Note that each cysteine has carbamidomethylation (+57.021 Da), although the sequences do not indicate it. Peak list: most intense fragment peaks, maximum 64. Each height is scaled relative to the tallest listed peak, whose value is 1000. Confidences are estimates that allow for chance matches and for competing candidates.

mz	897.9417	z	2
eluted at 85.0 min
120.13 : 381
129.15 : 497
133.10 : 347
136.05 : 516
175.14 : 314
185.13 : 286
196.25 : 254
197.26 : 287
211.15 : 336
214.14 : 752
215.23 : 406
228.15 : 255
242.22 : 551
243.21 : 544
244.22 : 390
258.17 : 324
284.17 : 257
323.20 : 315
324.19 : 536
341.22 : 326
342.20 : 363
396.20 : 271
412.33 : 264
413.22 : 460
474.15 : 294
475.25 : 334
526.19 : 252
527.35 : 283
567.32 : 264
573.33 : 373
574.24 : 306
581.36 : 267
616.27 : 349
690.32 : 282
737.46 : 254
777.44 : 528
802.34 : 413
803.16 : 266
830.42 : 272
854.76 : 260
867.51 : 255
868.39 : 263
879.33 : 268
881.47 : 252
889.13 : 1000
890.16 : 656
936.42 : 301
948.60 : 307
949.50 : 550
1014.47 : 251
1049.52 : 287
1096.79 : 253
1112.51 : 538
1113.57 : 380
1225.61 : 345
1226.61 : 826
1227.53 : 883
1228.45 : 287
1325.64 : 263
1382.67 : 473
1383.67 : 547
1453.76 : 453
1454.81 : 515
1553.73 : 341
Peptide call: DAPEPGLQARADVNGER
Match confidence: moderate
Observed mass: 1793.869 Da
Marked peaks:
m/z 175.14: y_1 +R
m/z 475.25: y_4 +NGE
m/z 1382.67: y_13
m/z 284.17: b_3 +DAP
m/z 413.22: b_4 +E
m/z 567.32: b_6 +PG
m/z 879.33: b_9 +LQA
m/z 889.13: prec-18(2+)

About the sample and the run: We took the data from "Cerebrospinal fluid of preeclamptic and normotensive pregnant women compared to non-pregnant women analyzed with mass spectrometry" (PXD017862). Origin (species): Homo sapiens. Sample details: material: cerebrospinal fluid; clinical group: non-pregnant. Peptides were produced with trypsin as the protease. Tandem mass spectra were obtained on Orbitrap Fusion Lumos by means of HCD fragmentation. Fragment m/z values are accurate only to about 0.5.